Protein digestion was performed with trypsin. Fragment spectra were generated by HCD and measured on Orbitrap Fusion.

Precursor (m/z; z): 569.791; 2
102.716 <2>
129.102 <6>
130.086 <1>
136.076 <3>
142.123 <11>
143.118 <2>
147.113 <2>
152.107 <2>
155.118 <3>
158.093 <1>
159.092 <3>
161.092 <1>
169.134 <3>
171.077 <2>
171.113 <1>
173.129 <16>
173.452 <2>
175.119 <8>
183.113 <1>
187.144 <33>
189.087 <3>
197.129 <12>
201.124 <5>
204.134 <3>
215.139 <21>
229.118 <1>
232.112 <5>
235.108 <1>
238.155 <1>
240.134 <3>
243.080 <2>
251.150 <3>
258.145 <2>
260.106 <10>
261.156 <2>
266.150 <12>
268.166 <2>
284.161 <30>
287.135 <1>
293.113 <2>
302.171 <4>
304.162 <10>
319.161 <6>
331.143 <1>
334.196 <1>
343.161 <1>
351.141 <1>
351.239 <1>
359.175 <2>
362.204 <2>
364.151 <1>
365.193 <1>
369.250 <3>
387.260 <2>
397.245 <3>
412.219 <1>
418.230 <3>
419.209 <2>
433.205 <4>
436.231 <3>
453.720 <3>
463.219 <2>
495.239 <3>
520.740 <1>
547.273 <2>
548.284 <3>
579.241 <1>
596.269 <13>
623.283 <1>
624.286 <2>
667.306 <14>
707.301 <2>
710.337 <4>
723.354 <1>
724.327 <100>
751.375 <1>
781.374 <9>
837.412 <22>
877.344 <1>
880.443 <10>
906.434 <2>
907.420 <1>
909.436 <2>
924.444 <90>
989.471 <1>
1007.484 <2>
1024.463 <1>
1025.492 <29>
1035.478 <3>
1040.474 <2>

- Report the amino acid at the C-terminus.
  Arginine, symbol R.

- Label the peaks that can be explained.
  175.119 y1
304.162 y2
433.205 y3
596.269 y4
667.306 y5
724.327 y6
837.412 y7
419.209 y7(2+)
924.444 y8
1025.492 y9
215.139 b2
302.171 b3
158.093 y1-NH3
287.135 y2-NH3
579.241 y4-NH3
707.301 y6-NH3
906.434 y8-H2O
907.420 y8-NH3
453.720 y8-H2O(2+)
1007.484 y9-H2O
197.129 b2-H2O
284.161 b3-H2O
397.245 b4-H2O
187.144 a2
143.118 IG-CO internal
161.092 TS-CO internal
171.077 TS-H2O internal
171.113 IG internal
173.129 SI-CO internal
183.113 SI-H2O internal
189.087 TS internal
201.124 SI internal
235.108 AY internal
240.134 SIG-H2O internal
258.145 SIG internal
293.113 YE internal
364.151 AYE internal
136.076 imm(Y)

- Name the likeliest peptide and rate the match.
  - ITSIGAYEER (prob. 99%)

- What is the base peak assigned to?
  That's y6 at m/z 724.327, in other words the last 6 residues (GAYEER), charge 1+.

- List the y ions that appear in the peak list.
  y1, y2, y3, y4, y5, y6, y7, y8 and y9.

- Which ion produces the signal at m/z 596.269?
  m/z: 596.269 | Ion: y4 | Description: the last 4 residues (YEER), charge 1+